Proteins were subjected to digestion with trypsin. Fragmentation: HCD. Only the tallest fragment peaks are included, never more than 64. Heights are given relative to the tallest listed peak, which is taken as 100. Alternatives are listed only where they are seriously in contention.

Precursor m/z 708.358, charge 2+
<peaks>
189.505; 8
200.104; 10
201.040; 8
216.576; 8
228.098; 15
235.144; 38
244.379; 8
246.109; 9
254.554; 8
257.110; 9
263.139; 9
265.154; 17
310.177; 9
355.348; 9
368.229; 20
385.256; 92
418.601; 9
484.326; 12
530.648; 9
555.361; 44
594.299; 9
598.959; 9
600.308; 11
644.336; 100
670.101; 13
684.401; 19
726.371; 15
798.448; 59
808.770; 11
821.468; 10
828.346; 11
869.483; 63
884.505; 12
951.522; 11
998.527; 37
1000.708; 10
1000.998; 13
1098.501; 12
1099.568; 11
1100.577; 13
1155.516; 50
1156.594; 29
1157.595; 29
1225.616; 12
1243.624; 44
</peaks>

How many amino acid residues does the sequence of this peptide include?
Number of residues: 14.

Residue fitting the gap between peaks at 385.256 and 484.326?
The gap amounts to 99.070; the matching residue is valine (V) at residue mass 99.068.

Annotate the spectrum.
385.256 y3 +PLR; 484.326 y4 +V; 555.361 y5 +A; 684.401 y6 +E; 798.448 y7 +N; 869.483 y8 +A; 998.527 y9 +E; 1099.568 y10 +T; 1156.594 y11 +G; 1243.624 y12 +S; 368.229 y3-NH3; 1225.616 y12-H2O; 228.098 internal SGT-H2O; 246.109 internal SGT; 1100.577 y10+i; 1157.595 y11+i

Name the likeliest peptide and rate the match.
TASGTEANEAVPLR
Certainty: almost certain
Alternative assignments: n/a

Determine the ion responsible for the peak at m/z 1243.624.
m/z 1243.624: y12, the last 12 residues (SGTEANEAVPLR), charge 1+.